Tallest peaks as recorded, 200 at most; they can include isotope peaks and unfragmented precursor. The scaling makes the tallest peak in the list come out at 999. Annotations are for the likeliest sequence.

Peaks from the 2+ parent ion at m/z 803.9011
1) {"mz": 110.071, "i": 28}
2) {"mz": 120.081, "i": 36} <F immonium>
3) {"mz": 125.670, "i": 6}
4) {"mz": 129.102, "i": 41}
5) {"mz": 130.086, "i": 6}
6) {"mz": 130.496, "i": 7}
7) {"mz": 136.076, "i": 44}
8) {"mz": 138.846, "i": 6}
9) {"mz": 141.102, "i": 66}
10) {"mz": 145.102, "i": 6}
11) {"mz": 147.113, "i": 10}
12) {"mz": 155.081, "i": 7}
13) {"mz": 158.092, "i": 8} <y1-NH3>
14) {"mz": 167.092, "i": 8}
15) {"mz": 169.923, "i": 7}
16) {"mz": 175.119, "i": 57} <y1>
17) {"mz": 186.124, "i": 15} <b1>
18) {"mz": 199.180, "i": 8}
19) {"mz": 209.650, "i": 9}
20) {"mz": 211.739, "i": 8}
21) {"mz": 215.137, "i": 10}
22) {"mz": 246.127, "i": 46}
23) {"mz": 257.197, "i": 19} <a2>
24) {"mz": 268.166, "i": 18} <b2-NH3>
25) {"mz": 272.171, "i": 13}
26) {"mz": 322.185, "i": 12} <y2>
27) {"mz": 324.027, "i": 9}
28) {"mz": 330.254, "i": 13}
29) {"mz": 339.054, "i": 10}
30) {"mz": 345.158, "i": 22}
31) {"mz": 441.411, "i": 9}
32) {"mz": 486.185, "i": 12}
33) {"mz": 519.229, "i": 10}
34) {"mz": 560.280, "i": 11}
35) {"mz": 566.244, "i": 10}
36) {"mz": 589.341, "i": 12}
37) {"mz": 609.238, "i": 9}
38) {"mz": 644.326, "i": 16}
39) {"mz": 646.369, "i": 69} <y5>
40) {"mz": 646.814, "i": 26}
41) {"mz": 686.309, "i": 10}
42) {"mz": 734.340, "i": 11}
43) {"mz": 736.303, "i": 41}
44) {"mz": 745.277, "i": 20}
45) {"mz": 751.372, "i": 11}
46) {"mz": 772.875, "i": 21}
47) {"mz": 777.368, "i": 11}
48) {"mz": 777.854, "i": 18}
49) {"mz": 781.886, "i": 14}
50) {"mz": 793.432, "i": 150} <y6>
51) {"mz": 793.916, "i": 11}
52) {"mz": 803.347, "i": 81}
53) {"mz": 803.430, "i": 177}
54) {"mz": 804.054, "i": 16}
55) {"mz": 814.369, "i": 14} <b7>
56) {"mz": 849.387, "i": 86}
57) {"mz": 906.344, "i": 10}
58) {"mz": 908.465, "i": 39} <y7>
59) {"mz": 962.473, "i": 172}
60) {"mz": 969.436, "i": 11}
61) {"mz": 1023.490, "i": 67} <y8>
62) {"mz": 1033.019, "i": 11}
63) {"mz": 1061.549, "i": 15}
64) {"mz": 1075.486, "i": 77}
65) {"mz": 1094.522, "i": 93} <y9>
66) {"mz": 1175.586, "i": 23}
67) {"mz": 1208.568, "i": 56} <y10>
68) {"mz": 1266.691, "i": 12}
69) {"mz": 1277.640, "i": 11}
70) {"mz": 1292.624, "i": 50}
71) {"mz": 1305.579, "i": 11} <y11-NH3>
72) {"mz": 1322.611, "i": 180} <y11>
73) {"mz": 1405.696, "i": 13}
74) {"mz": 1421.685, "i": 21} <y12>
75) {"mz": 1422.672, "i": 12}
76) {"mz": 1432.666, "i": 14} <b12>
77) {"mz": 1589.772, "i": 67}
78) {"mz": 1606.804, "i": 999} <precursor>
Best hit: [Carbamidomethyl]-KVNNADDFPNLFR (low) or K[Carbamidomethyl]VNNADDFPNLFR (very low)
The site of the modification is ambiguous.
Species: Homo sapiens

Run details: Sample origin: Homo sapiens. The sample: strain: Jurkat T cells with Raji B cells; material: cell lysate; extract: Strep-Tactin affinity purification of PD-1 complexes. Proteins were subjected to digestion with trypsin. These spectra were measured on Orbitrap Fusion Lumos. Fragments with a clear isotope pattern were recalculated as singly charged ions.